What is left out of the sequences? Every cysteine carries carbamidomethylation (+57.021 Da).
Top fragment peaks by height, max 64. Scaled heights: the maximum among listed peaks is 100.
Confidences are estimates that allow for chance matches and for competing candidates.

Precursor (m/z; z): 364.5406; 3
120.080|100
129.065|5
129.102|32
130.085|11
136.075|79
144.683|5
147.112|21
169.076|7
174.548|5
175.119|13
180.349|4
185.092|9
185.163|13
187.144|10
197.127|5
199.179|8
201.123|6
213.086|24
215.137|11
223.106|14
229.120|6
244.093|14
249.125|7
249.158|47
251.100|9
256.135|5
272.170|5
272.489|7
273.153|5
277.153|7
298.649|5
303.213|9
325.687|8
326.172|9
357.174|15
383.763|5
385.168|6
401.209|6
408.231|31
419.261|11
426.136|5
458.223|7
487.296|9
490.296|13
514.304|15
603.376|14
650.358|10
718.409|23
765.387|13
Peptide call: YIPDLASGKK - near certain, 99%
Modified residues: none
Formula: C50H82N12O15
Calculated mass: 1090.6023 Da
Precursor error: -2.1 ppm
Bonds covered: 6 of 9
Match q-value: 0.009
Protein's organism: Caenorhabditis elegans
Annotated peaks:
y1-H2O	129.102
y1-NH3	130.085
Y immonium	136.075
y1	147.112
a2	249.158
y8³⁺	272.489
internal-SGK	273.153
b2	277.153
internal-IPD	326.172
y8²⁺	408.231
y4	419.261
y5	490.296
y6	603.376
y7	718.409

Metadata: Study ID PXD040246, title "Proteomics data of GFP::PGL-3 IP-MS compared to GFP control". Sample organism: Caenorhabditis elegans. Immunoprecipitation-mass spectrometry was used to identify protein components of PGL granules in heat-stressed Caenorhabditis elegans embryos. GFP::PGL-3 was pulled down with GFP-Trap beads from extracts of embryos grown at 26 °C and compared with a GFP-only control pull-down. Recorded for this sample: material: embryos; treatment: heat stress (26 °C); extract: GFP-Trap immunoprecipitation. The peptides come from proteins digested with trypsin. Mass spectrometer Orbitrap Exploris 480, fragmentation HCD.